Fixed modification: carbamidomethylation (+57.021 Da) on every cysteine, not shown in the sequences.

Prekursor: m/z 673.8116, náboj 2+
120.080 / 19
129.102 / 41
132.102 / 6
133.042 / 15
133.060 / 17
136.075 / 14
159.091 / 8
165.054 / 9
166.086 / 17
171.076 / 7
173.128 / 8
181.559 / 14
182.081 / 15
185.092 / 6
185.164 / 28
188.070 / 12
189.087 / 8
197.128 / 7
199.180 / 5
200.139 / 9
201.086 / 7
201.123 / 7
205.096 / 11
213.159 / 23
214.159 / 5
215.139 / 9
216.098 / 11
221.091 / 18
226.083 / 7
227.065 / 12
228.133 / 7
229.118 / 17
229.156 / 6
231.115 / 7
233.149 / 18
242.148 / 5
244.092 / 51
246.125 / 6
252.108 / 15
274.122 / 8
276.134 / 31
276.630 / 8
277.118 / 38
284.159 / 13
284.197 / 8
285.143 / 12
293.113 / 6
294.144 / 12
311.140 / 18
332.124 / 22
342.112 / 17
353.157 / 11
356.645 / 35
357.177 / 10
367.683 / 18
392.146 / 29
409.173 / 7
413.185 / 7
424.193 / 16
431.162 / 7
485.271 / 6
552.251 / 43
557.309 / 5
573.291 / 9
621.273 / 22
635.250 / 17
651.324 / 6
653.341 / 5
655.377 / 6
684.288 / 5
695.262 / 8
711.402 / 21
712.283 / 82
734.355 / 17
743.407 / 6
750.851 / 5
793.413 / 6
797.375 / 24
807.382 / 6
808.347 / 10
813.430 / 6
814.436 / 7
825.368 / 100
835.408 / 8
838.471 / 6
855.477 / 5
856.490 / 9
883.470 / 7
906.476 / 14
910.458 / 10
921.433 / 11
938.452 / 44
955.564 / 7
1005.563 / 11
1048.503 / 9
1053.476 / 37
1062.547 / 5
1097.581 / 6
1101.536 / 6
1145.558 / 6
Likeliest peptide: HNTAQCIIDQF (near certain)
Calculated monoisotopic mass: 1345.6085 Da
Intensity explained: 44%
Bond coverage: 9 of 10
Neutral mass: 1345.609 Da
Stretches of unproven order: H1-N2
Fragment ions: [(120.080, "Imm-F"), (133.042, "Imm-C(cam)"), (166.086, "y1"), (252.108, "b2"), (276.134, "y2-H2O"), (276.630, "b5++"), (277.118, "y2-NH3"), (294.144, "y2"), (353.157, "b3"), (356.645, "b6++"), (357.177, "internal IDQ"), (392.146, "y3-NH3"), (409.173, "y3"), (413.185, "b7++"), (424.193, "b4"), (552.251, "b5"), (684.288, "a6"), (695.262, "b6-NH3"), (712.283, "b6"), (797.375, "a7"), (808.347, "b7-NH3"), (825.368, "b7"), (910.458, "a8"), (921.433, "b8-NH3"), (938.452, "b8"), (1053.476, "b9")]

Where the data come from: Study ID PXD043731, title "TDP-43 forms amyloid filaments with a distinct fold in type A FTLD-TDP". Species of origin: Homo sapiens. Sarkosyl-insoluble, pronase-treated TDP-43 filaments dissolved in HFIP, reduced, alkylated, chymotrypsin-digested, STAGE-tip fractionated; nanoLC C18 (HSS T3) on Orbitrap Eclipse, DDA HCD MS2. The peptides result from digestion with chymotrypsin. Spectra were recorded on Orbitrap Eclipse using HCD fragmentation.